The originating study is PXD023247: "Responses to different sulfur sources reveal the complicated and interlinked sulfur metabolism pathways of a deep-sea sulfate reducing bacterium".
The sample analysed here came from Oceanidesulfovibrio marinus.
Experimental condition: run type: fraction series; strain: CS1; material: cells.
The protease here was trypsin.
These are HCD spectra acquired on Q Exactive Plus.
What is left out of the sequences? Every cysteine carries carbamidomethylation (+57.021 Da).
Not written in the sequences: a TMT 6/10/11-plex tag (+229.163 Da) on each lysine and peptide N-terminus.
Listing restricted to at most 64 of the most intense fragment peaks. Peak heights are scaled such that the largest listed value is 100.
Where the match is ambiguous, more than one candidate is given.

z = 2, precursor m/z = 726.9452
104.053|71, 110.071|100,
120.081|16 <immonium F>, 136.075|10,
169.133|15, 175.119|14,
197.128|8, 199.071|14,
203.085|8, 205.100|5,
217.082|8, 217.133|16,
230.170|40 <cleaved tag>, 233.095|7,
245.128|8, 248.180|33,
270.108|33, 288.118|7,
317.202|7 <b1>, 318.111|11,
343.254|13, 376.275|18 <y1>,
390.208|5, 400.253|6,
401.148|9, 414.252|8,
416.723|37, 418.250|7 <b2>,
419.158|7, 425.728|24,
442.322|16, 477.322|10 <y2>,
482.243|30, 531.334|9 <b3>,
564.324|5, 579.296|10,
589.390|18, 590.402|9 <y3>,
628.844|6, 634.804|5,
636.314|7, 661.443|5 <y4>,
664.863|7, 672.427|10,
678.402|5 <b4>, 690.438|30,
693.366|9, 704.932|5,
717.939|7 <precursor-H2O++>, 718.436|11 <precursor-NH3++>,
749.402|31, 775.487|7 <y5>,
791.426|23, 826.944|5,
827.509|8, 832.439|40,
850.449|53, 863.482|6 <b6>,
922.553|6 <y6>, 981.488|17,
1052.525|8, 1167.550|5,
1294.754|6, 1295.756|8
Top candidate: STLFNALTK
Match probability: 90%
Modified residues: only the fixed ones | Precursor error: +0.3 ppm | Share of listed intensity explained: 16% | Organism: Oceanidesulfovibrio marinus